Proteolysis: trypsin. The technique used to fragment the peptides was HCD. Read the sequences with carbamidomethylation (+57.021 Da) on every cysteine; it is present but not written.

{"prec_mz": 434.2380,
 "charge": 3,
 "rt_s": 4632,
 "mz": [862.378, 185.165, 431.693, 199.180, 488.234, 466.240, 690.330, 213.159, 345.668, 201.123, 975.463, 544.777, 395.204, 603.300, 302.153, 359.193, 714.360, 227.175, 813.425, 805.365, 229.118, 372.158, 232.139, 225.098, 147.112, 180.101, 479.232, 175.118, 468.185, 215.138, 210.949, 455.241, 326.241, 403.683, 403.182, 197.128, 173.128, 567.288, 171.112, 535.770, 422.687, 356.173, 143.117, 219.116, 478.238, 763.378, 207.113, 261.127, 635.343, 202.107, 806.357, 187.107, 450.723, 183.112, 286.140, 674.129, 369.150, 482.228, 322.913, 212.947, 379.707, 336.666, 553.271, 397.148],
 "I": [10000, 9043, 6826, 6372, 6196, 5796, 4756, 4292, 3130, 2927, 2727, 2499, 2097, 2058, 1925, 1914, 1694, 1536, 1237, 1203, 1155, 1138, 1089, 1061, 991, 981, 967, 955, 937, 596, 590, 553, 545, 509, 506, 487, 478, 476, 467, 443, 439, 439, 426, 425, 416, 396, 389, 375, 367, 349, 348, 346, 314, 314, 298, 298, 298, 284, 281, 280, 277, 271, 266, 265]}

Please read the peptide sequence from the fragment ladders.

For the precursor at m/z 434.2380 in charge state 3+, the neutral mass is 1299.692 Da.

The y series goes from the C-terminus, and its starting value is water plus a proton (19.018):
y1 175.118: +156.100 = R
y2 232.139: +57.021 = G
y3 395.204: +163.065 = Y
y4 466.240: +71.036 = A
y5 603.300: +137.060 = H
y6 690.330: +87.030 = S
y8 862.378: +172.048 = a gap that could be D + G
y9 975.463: +113.085 = L/I
Subtract the last y ion from the whole peptide (MH+): 325.24 = a gap (residues unknown)

b series | from N-terminus | start H+ (1.007):
b2 213.159: +212.152 = a gap that could be L/I + V
b3 326.241: +113.082 = L/I

Result: [gap 212.152]LL[gap 172.048]SHAYGR, incomplete where a mass is shown. Leu and Ile weigh the same, so both are written L.

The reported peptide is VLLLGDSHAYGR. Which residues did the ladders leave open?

212.152 = VL (calculated 212.152)
172.048 = GD (calculated 172.048)
Its calculated mass is 1299.694 Da, and the precursor gives 1299.692.

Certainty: 99%
Peak identities: {"175.118": "y1 +R", "232.139": "y2 +G", "395.204": "y3 +Y", "466.240": "y4 +A", "603.300": "y5 +H", "302.153": "y5(2+)", "690.330": "y6 +S", "345.668": "y6(2+)", "403.182": "y7(2+) +D", "862.378": "y8 +G", "431.693": "y8(2+)", "975.463": "y9 +L", "488.234": "y9(2+)", "544.777": "y10(2+) +L", "213.159": "b2 +VL", "326.241": "b3 +L", "336.666": "y6-H2O(2+)", "422.687": "y8-H2O(2+)", "479.232": "y9-H2O(2+)", "535.770": "y10-H2O(2+)", "185.165": "a2", "143.117": "internal-LG-CO", "171.112": "internal-LG", "199.180": "internal-LL-CO", "225.098": "internal-SH", "227.175": "internal-LL", "286.140": "internal-LGD", "397.148": "internal-GDSH", "403.683": "y7(2+) isotope"}